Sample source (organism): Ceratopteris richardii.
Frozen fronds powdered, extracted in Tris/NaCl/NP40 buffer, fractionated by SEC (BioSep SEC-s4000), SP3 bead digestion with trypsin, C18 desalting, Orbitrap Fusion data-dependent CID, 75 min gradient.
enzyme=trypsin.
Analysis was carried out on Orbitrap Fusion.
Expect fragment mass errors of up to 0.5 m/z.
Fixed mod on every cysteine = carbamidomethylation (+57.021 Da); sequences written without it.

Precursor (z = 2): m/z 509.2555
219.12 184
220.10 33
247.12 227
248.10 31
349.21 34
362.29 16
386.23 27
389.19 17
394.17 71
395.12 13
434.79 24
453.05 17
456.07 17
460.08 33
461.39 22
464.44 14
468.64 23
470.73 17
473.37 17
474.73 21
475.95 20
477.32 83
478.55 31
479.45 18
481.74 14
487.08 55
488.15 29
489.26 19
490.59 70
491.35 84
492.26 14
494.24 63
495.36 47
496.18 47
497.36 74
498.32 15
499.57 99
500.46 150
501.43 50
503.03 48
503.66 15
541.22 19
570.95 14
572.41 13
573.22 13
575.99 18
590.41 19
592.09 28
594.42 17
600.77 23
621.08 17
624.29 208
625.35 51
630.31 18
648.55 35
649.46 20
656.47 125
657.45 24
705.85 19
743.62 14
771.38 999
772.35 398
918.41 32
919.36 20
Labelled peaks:
477.32	y(5)
624.29	y(6) +F
771.38	y(7) +F
386.23	y(7)++
918.41	y(8) +F
247.12	b(2) +VF
394.17	b(3) +F
656.47	b(5) +FD
219.12	a(2)
500.46	precursor-H2O++
395.12	b(3) isotope
625.35	y(6) isotope
657.45	b(5) isotope
772.35	y(7) isotope
919.36	y(8) isotope
Candidate sequences:
1. VFFFDSAGK (confidence 99%)
Chemical formula: C50H68N10O13
Calculated monoisotopic mass: 1016.4967 Da
Error: -0.3 ppm
Intensity explained: 65%
Backbone bonds with an ion: 5 of 8
Protein's organism: Ceratopteris richardii